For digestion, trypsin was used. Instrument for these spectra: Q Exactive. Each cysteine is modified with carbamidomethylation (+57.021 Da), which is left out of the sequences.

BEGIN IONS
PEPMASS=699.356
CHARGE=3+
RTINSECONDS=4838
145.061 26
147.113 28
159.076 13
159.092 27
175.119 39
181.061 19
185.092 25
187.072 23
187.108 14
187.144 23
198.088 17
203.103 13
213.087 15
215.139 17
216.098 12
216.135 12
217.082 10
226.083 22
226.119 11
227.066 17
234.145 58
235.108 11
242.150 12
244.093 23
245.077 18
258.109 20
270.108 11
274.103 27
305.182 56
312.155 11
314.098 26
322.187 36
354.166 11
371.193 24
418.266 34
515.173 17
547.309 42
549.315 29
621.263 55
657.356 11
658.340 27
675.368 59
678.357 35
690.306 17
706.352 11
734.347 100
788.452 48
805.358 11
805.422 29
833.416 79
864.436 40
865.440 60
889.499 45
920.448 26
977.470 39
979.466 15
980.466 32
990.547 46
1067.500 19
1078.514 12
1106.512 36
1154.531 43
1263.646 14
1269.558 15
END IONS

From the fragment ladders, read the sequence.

The neutral mass calculated from the precursor m/z 699.356 and charge 3+ is 2095.046 Da.

y ions in order from the C-terminus, measured from water plus a proton (19.018):
y1 147.113: +128.095 = K
y2 234.145: +87.032 = S
y3 305.182: +71.037 = A
y4 418.266: +113.084 = L/I
y5 547.309: +129.043 = E
y6 675.368: +128.059 = Q
y7 788.452: +113.084 = L/I
y8 889.499: +101.047 = T
y9 990.547: +101.048 = T
y? 1263.646: +273.099 = a gap (could be C(+57.02) + L/I, or S + W, in either order)
Spacing between the final y ion and MH+: 832.41 = residues left unassigned

b series read N-terminus first; origin at a proton (1.007):
b? 621.263: +620.256 = residues left unassigned
b? 734.347: +113.084 = L/I
b? 833.416: +99.069 = V
b? 920.448: +87.032 = S
b? 977.470: +57.022 = G
b? 1106.512: +129.042 = E

So far the sequence reads [620.256 Da]LVSGETTLQELASK, with masses in place of the unread parts. L = Leu or Ile.

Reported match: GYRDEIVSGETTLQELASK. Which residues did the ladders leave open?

- GYRDE: calculated 620.255, observed 620.256
Total: 2095.043 Da calculated, 2095.046 Da from the precursor.

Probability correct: 99%
Fragment assignments: 147.11: y1 +K; 234.15: y2 +S; 305.18: y3 +A; 418.27: y4 +L; 547.31: y5 +E; 675.37: y6 +Q; 788.45: y7 +L; 889.50: y8 +T; 990.55: y9 +T; 1263.65: y12 +SGE; 621.26: b5; 734.35: b6 +I; 833.42: b7 +V; 920.45: b8 +S; 977.47: b9 +G; 1106.51: b10 +E; 216.14: y2-H2O; 657.36: y6-H2O; 658.34: y6-NH3; 706.35: a6; 805.42: a7; 1078.51: a10; 145.06: internal SG; 159.08: internal AS; 185.09: internal TT-H2O; 187.07: internal GE; 187.11: internal VS; 187.14: internal TL-CO; 203.10: internal TT; 215.14: internal TL; 217.08: internal DE-CO; 227.07: internal DE-H2O; 242.15: internal LQ; 245.08: internal DE; 258.11: internal QE; 274.10: internal SGE; 371.19: internal LQE
Likely also present: QDSSDWENIFR (2+, m/z 698.81): 175.12: y1; 244.09: b2; 322.19: y2; 549.32: y4; 678.36: y5; 864.44: y6; 979.47: y7